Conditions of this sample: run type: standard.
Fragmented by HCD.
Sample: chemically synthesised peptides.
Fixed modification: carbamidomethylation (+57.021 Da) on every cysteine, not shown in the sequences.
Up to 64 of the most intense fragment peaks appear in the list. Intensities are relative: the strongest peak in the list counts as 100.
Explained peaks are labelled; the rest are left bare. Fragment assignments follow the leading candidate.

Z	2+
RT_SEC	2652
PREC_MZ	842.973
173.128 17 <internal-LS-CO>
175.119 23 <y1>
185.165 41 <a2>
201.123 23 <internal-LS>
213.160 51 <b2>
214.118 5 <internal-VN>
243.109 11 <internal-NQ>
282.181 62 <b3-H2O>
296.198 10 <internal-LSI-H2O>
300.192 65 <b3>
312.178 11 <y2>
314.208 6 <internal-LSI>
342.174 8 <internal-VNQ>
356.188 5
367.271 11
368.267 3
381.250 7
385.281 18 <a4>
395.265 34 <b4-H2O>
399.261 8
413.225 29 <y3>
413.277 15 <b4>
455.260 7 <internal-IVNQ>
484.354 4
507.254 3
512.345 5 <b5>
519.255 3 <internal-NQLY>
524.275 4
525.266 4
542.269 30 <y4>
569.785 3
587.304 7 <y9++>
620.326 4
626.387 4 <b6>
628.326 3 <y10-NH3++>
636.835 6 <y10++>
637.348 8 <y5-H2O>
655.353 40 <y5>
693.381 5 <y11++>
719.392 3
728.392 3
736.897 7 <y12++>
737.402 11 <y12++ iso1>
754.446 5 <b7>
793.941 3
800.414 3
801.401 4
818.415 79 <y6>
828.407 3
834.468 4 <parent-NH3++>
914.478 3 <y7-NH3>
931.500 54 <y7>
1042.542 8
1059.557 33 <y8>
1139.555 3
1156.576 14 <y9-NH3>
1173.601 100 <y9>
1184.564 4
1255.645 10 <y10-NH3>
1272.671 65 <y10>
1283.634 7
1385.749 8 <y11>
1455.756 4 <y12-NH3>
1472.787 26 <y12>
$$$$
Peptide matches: {"VLSIVNQLYLETHR": "very high, 99%"}
Modifications: none; Formula: C76H125N21O22; Calculated monoisotopic mass: 1683.9308 Da; Share of listed intensity explained: 91%; Bond coverage: 12 of 13; Order taken from the database: V1-L2